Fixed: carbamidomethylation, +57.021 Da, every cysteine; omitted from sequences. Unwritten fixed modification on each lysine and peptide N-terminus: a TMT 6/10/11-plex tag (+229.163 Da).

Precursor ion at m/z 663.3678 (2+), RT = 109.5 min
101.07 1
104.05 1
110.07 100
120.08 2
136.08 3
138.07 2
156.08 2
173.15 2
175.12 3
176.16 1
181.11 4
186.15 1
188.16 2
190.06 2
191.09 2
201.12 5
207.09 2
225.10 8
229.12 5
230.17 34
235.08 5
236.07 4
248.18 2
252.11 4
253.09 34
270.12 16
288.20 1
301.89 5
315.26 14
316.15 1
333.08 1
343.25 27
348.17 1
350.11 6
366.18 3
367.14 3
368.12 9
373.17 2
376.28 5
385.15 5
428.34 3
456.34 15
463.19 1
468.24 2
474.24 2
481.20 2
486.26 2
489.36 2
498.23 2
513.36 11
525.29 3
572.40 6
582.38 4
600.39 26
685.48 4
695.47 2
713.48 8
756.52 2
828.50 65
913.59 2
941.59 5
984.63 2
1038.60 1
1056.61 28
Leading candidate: LLGSLDIDHN
Est. probability: 0.99
Could also be: none found
Modified residues: only the fixed ones; Molecular formula: C55[13C]4H97N14[15N]O19; Theoretical neutral mass: 1324.7190 Da; Backbone bonds with an ion: 8 of 9; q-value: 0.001; Order not fixed by the main ion series: H9-N10
Assigned peaks: 110.07 [immonium H]; 201.12 [SL internal]; 229.12 [LD internal]; 230.17 [cleaved tag]; 252.11 [y2-H2O]; 253.09 [y2-NH3]; 270.12 [y2]; 315.26 [a1]; 316.15 [SLD internal]; 343.25 [b1]; 366.18 [IDH internal]; 367.14 [y3-H2O]; 368.12 [y3-NH3]; 373.17 [GSLD internal]; 385.15 [y3]; 428.34 [a2]; 456.34 [b2]; 481.20 [y4-NH3]; 498.23 [y4]; 513.36 [b3]; 572.40 [a4]; 582.38 [b4-H2O]; 600.39 [b4]; 685.48 [a5]; 695.47 [b5-H2O]; 713.48 [b5]; 828.50 [b6]; 913.59 [a7]; 941.59 [b7]; 1038.60 [b8-H2O]; 1056.61 [b8]

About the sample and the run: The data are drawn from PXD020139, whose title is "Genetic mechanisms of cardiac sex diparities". The specimen is from Mus musculus. Conditions of this sample: material: heart; mixed conditions: sexes and strains or genotypes in one TMT set; fraction: 3. The protease used was trypsin. Acquisition details: instrument Q Exactive HF, fragmentation HCD.